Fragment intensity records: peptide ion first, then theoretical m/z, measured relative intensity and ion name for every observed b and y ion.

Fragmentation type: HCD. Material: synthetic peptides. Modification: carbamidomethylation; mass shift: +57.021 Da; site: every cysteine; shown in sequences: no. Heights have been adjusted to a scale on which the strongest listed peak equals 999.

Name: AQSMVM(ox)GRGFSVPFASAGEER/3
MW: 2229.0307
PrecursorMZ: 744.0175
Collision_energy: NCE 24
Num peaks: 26
175.119 27 y1
200.103 205 b2
287.135 63 b3
482.230 999 y9++
490.226 63 y4
517.244 30 b5
531.764 53 y10++
541.250 43 b10++
561.263 72 y5
584.766 143 b11++
634.300 99 b12++
648.295 183 y6
677.325 30 y13++
682.826 27 b13++
719.332 247 y7
783.887 88 y15++
857.404 97 y16++
866.400 130 y8
877.402 24 b8
906.939 105 y17++
934.423 27 b9
963.453 965 y9
972.459 135 y18++
1015.975 588 y19++
1168.524 48 b11
1267.592 484 b12

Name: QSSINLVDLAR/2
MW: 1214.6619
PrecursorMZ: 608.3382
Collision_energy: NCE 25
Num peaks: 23
175.119 101 y1
216.098 282 b2
246.156 129 y2
303.130 75 b3
359.240 200 y3
400.735 27 y7++
416.214 54 b4
457.277 38 y8++
474.267 734 y4
500.793 25 y9++
530.257 30 b5
544.309 12 y10++
573.336 931 y5
643.341 26 b6
686.420 497 y6
742.409 9 b7
800.462 999 y7
857.436 18 b8
913.547 150 y8
970.520 6 b9
1000.579 435 y9
1041.557 5 b10
1087.611 126 y10

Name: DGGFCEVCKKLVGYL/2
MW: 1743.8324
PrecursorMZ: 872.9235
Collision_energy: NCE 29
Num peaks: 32
132.102 154 y1
173.056 137 b2
230.077 897 b3
295.165 505 y2
352.187 205 y3
377.146 494 b4
451.255 222 y4
537.176 217 b5
564.339 92 y5
591.258 228 b10++
604.839 45 y10++
647.800 683 b11++
666.219 436 b6
684.854 485 y11++
692.434 322 y6
697.334 999 b12++
725.844 250 b13++
758.389 299 y12++
765.287 348 b7
786.899 229 y13++
807.376 427 b14++
815.410 688 y14++
820.529 198 y7
925.318 113 b8
980.560 488 y8
1053.413 62 b9
1079.628 295 y9
1181.508 255 b10
1208.671 186 y10
1294.592 203 b11
1368.701 126 y11
1393.660 74 b12

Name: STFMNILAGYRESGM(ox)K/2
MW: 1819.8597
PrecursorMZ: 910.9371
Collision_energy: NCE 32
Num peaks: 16
147.113 597 y1
189.087 258 b2
294.148 129 y2
336.155 999 b3
438.202 137 y4
467.196 235 b4
567.244 86 y5
581.239 464 b5
694.323 557 b6
723.345 117 y6
935.466 127 b9
943.430 699 y8
1014.467 786 y9
1127.551 808 y10
1240.635 181 y11
1354.678 167 y12